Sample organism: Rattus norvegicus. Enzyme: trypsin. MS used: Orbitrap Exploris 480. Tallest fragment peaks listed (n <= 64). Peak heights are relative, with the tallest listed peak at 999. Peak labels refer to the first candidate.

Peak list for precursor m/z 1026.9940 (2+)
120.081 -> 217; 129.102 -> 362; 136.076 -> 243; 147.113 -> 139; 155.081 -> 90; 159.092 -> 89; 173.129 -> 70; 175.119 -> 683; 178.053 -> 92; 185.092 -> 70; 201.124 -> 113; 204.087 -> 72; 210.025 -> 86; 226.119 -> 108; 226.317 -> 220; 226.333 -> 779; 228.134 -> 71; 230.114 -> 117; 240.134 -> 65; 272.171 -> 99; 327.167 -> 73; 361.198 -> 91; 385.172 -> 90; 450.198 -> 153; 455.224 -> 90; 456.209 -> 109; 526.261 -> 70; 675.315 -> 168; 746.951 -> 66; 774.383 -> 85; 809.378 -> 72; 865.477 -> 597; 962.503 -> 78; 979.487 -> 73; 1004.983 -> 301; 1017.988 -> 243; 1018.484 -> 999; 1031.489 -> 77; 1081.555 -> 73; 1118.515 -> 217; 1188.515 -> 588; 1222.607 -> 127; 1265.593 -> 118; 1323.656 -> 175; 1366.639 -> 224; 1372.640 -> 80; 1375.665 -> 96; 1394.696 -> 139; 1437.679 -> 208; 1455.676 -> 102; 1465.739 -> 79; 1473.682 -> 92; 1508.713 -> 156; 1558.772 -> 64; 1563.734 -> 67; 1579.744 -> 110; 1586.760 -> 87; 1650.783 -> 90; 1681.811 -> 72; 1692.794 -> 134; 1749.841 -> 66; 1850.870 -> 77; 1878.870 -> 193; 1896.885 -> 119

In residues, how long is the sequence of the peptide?
Number of residues: 17.

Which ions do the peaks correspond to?
y(1) 175.119, y(7) 865.477, y(9) 1081.555, y(11) 1375.665, y(14) 1692.794, y(16) 1896.885, b(3) 361.198, b(7) 809.378, b(10) 1188.515, b(12) 1372.640, b(13) 1473.682, b(14) 1586.760, b(15) 1749.841, b(16) 1878.870, y(3)-NH3 450.198, y(8)-H2O 962.503, b(13)-H2O 1455.676, a(14) 1558.772, a(16) 1850.870, parent-H2O^2+ 1017.988, parent-NH3^2+ 1018.484, internal PG 155.081, immonium F 120.081, immonium Y 136.076

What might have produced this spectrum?
#1 RGFPGYMYTDLATIYER [firm, 99%]

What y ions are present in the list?
y1, y7, y9, y11, y14 and y16.

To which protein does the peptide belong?
V-type proton ATPase subunit B, brain isoform (Atp6v1b2, P62815), residues 321 to 337 (not unique: other genes encoding it, 1).

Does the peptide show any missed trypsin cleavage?
1: after R1.